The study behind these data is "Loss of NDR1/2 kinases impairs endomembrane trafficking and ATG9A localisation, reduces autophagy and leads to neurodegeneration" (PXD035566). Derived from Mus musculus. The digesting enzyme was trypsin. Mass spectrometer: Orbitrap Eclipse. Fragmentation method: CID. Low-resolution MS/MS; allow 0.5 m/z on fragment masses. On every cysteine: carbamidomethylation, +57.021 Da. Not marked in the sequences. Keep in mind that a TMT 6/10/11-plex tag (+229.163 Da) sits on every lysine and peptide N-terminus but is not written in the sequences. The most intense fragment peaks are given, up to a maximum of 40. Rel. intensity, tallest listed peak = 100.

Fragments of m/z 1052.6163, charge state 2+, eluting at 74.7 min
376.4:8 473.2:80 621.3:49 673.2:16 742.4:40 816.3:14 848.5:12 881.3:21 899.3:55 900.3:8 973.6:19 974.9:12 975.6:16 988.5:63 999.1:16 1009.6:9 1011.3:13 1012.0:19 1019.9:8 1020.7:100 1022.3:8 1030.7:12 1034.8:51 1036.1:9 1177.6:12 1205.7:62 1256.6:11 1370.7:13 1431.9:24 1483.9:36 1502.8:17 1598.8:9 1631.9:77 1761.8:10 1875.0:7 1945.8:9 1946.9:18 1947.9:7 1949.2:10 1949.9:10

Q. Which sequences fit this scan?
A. IYDLNKPEAEPK
Match confidence: confident, 99%

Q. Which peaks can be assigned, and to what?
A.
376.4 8 y1
473.2 80 y2
621.3 49 b3
673.2 16 y4
742.4 40 y9²⁺
816.3 14 b10²⁺
848.5 12 b5
881.3 21 unknown
899.3 55 y6
900.3 8 y6 13C
973.6 19 unknown
974.9 12 unknown
975.6 16 unknown
988.5 63 unknown
999.1 16 unknown
1009.6 9 unknown
1011.3 13 unknown
1012.0 19 unknown
1019.9 8 unknown
1020.7 100 unknown
1022.3 8 unknown
1030.7 12 unknown
1034.8 51 unknown
1036.1 9 unknown
1177.6 12 a6
1205.7 62 b6
1256.6 11 y7
1370.7 13 y8
1431.9 24 b8
1483.9 36 y9
1502.8 17 b9
1598.8 9 y10
1631.9 77 b10
1761.8 10 y11
1875.0 7 unknown
1945.8 9 unknown
1946.9 18 unknown
1947.9 7 unknown
1949.2 10 unknown
1949.9 10 unknown

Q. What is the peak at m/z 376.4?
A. What appears at m/z 376.4 is y1, namely the last residue (K), charge 1+.